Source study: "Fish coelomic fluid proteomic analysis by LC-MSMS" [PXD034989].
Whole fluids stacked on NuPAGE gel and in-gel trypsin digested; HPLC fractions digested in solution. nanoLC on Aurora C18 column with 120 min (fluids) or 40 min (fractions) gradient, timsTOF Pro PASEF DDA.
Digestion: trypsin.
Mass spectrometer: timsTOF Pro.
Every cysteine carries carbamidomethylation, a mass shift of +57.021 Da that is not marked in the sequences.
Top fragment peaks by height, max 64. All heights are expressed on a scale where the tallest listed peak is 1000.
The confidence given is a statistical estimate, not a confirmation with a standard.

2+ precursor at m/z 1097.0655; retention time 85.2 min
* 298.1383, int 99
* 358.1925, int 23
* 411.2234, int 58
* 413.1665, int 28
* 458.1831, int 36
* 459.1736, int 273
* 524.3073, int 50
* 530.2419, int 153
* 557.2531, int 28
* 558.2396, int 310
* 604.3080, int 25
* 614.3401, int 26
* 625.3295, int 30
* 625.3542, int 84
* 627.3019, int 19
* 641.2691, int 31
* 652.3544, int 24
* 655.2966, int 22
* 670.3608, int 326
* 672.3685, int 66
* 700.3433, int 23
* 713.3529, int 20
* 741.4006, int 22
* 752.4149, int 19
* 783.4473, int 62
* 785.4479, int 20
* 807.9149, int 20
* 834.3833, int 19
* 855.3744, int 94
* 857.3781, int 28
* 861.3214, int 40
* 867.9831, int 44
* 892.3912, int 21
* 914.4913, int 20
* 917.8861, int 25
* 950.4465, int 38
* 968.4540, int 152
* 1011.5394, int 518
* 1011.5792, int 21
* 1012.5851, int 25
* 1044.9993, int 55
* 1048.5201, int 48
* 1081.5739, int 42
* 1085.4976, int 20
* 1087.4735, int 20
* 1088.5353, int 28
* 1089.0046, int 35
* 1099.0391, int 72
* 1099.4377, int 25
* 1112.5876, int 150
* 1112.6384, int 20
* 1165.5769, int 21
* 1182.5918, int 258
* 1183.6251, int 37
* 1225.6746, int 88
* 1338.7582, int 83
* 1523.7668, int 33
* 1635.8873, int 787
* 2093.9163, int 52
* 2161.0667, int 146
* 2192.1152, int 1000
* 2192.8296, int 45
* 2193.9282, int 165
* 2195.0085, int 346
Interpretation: (-17.03)-QLEERSELLTEHDNQKLK
Conf.: low, 55%
Other candidates: NVEDVPAEIITPMIPAQGAAR with an M+1 precursor - very low, 5%
Another sequence also explains some of the peaks.
Precursor neutral mass: 2192.116 Da
What each peak is for the first candidate: {"y_8": 1011.54, "b_9": 1081.57, "y_9": 1112.59, "b_10-NH3": 1165.58, "y_10": 1225.67, "y_11": 1338.76}